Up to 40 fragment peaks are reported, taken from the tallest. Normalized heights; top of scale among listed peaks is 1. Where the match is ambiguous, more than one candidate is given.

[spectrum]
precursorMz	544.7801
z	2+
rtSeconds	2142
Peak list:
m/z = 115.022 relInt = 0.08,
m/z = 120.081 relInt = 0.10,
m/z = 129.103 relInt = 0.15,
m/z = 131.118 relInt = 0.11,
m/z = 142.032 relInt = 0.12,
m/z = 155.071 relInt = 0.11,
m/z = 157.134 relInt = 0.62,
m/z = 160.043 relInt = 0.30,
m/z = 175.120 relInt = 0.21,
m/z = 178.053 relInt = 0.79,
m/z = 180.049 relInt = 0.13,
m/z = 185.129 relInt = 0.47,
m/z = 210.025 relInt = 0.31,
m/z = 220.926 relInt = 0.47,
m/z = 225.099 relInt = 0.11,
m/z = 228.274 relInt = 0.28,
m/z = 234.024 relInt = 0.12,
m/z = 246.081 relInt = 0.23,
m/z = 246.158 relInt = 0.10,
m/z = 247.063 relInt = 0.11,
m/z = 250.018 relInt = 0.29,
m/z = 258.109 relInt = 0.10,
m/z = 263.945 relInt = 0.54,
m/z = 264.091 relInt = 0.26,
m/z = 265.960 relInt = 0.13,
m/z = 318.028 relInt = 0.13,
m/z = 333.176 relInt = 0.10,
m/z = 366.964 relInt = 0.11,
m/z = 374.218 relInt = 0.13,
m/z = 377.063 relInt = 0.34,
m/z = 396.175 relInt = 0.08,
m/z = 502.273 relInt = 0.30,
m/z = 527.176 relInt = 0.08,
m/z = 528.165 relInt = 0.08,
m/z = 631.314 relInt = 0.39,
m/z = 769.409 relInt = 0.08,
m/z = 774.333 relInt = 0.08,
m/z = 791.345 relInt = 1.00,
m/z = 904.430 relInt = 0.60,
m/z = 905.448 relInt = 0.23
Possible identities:
#1 ALLC(+57.02)EQQAR (prob. 0.99)
Mods: carbamidomethylation on C4
Chemical formula: C44H77N15O15S
Calculated monoisotopic mass: 1087.5444 Da
Error: +1.1 ppm
Bonds covered: 7 of 8
Marked peaks: 791.345 (y6), 157.134 (a2), 904.430 (y7), 185.129 (b2), 631.314 (y5), 502.273 (y4), 175.120 (y1), 374.218 (y3), 246.158 (y2), 774.333 (y6-NH3), 396.175 (y6^2)

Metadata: Organism of origin: Temnothorax nylanderi. Proteins were digested with trypsin. Acquired on Q Exactive HF with HCD.